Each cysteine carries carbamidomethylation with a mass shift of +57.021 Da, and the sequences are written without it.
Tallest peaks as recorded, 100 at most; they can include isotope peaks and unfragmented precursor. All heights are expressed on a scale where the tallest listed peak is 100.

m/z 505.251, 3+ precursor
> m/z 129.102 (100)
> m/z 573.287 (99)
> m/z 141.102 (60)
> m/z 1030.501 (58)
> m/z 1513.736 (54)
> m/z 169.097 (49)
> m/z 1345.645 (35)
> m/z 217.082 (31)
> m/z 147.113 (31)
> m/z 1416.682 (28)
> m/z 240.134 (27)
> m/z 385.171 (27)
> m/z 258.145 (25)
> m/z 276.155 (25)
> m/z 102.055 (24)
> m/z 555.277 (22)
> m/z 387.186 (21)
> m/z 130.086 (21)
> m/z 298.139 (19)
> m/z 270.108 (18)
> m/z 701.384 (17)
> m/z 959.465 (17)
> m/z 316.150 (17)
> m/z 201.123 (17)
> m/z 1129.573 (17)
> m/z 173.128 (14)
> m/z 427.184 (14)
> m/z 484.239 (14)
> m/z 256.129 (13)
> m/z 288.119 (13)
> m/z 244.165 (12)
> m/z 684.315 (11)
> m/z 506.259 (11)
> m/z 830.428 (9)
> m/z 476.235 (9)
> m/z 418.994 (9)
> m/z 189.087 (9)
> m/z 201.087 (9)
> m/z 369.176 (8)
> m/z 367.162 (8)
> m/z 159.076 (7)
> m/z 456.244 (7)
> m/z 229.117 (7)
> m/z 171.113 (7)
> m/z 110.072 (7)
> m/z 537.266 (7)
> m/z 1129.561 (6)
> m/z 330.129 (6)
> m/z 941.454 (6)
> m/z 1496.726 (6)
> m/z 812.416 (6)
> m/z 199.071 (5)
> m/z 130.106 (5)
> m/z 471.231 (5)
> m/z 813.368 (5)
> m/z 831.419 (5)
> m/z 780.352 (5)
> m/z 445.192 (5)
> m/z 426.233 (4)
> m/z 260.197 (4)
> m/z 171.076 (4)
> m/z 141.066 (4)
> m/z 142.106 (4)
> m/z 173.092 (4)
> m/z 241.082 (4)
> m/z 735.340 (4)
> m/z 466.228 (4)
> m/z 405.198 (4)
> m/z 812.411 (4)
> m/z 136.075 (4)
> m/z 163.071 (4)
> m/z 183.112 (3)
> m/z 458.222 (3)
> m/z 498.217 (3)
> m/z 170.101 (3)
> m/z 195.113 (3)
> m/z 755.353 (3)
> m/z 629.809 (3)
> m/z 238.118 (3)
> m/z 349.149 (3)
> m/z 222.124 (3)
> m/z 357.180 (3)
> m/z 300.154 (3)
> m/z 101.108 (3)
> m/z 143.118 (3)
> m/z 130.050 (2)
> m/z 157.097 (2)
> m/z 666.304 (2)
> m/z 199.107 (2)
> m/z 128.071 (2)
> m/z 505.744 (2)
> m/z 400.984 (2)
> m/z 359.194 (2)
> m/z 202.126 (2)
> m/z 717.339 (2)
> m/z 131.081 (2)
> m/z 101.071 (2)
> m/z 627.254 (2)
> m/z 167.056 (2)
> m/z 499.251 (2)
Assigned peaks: 147.11 [y1 +K], 276.16 [y2 +E], 405.20 [y3 +E], 476.24 [y4 +A], 573.29 [y5 +P], 701.38 [y6 +K], 830.43 [y7 +E], 959.47 [y8 +E], 1030.50 [y9 +A], 1129.57 [y10 +V], 629.81 [y11++ +E], 1345.65 [y12 +S], 1416.68 [y13 +A], 169.10 [b2 +PA], 256.13 [b3 +S], 385.17 [b4 +E], 484.24 [b5 +V], 555.28 [b6 +A], 684.32 [b7 +E], 813.37 [b8 +E], 941.45 [b9 +K], 471.23 [b9++], 129.10 [y1-H2O], 130.09 [y1-NH3], 258.15 [y2-H2O], 387.19 [y3-H2O], 458.22 [y4-H2O], 812.42 [y7-H2O], 238.12 [b3-H2O], 367.16 [b4-H2O], 466.23 [b5-H2O], 537.27 [b6-H2O], 666.30 [b7-H2O], 141.10 [a2], 357.18 [a4], 456.24 [a5], 499.25 [parent-H2O+++], 1513.74 [parent], 131.08 [int(AS-CO)], 141.07 [int(AS-H2O)], 143.12 [int(VA-CO)], 159.08 [int(AS)], 171.11 [int(VA)], 173.09 [int(AE-CO)], 189.09 [int(SE-CO)], 199.07 [int(SE-H2O)], 201.09 [int(AE)], 201.12 [int(EV-CO)], 217.08 [int(SE)], 229.12 [int(EV)], 270.11 [int(ASE-H2O)], 288.12 [int(ASE)], 298.14 [int(PAE)], 300.15 [int(EVA)], 316.15 [int(SEV)], 330.13 [int(AEE)], 426.23 [int(EKPA)], 427.18 [int(PAEE)], 101.11 [K immonium], 102.06 [E immonium], 130.11 [y1-H2O 13C], 142.11 [a2 13C], 170.10 [b2 13C], 202.13 [int(EV-CO) 13C]
Match: PASEVAEEKPAEEK, probability 0.99
Monoisotopic mass: 1512.7308 Da | Share of listed intensity explained: 85% | Backbone bonds with an ion: 13 of 13 | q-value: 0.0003 | Protein: Myristoylated alanine-rich C-kinase substrate (marcksb, F6NXD5) | Precursor neutral mass: 1512.731 Da | Order not shown by the fragments: none

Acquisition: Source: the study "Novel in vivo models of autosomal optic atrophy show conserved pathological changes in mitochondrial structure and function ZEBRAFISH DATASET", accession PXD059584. Species sampled: Danio rerio. Digestion enzyme: trypsin. Instrument of acquisition: Q Exactive. Charge deconvolution was applied to those fragments whose charge was readable.